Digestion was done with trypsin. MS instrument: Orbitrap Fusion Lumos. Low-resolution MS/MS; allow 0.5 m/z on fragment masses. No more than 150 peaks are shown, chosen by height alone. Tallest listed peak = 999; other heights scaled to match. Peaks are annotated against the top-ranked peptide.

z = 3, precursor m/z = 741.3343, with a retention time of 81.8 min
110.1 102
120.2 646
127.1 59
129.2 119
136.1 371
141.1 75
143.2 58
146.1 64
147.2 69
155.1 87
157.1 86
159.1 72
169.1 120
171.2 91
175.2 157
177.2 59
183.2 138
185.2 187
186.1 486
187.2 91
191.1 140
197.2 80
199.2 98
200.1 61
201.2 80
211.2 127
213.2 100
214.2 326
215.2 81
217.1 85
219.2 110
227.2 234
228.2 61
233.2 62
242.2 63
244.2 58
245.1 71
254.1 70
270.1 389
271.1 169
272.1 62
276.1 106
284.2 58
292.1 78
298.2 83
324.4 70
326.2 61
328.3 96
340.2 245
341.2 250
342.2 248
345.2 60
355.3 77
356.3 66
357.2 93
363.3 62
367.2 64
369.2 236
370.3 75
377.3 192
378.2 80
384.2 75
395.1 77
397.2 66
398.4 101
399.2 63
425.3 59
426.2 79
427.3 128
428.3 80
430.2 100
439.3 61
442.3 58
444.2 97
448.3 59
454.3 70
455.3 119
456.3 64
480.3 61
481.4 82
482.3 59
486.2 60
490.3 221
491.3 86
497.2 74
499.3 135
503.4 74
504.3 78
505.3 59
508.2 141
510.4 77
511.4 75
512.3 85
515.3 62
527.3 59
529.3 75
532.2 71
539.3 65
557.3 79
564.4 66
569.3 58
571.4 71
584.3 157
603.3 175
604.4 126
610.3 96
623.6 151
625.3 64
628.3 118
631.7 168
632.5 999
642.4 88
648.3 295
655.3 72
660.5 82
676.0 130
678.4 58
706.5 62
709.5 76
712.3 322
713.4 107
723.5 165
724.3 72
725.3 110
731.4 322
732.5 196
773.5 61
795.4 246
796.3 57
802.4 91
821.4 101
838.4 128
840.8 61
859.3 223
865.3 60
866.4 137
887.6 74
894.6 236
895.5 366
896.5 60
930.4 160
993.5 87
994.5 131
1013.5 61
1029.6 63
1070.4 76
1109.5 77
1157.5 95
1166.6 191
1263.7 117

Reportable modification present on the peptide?
Yes, specifically oxidation on M16 and oxidation on M18.

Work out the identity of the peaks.
120.2 is F immonium, 186.1 is a_2, 136.1 is Y immonium, 214.2 is b_2, 712.3 is y_6, 859.3 is y_7, 490.3 is y_4-H2O, 930.4 is y_8, 175.2 is y_1, 508.2 is y_4, 499.3 is b_5, 838.4 is b_8, 725.3 is b_7, 713.4 is y_6 iso1, 821.4 is b_8-NH3, 430.2 is y_7 2+, 328.3 is y_5 2+, 157.1 is y_1-H2O, 491.3 is y_4-H2O iso1, 384.2 is b_4, 655.3 is y_5, 254.1 is b_3-NH3, 367.2 is b_4-NH3

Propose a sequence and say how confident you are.
NVGIDPEIYSGFAFGM[Oxidation]GM[Oxidation]ER
ID confidence: high, 99%

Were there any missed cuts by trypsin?
Missed sites: 0.

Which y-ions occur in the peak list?
y1, y4, y5, y6, y7 and y8.